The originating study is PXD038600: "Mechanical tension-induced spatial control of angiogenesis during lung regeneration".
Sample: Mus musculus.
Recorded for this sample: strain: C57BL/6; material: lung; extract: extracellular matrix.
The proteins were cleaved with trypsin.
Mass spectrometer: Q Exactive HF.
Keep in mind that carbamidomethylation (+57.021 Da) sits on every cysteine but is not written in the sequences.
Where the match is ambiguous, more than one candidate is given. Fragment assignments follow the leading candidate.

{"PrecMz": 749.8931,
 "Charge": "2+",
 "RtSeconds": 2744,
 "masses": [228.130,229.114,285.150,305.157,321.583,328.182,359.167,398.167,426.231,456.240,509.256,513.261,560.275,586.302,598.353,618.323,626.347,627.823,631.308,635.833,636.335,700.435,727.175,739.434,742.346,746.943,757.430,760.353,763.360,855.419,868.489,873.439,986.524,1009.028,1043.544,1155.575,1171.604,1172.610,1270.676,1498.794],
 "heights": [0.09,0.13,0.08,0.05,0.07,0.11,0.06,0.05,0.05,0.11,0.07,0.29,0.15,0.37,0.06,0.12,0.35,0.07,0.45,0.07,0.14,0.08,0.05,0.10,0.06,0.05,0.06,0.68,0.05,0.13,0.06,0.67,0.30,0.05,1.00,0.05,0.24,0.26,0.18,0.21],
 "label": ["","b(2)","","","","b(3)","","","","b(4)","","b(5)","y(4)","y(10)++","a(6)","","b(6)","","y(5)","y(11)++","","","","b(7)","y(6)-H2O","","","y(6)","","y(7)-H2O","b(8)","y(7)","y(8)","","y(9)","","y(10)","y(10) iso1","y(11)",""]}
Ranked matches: {"DLVQGLLEAQQER": "confident"}
Mods: none
Formula: C63H107N19O23
Calculated monoisotopic mass: 1497.7787 Da
Matched intensity: 80%
Bond coverage: 8 of 12
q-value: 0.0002
Organism: Mus musculus
Neutral mass: 1497.772 Da
Order taken from the database: D1-L2, Q10-R13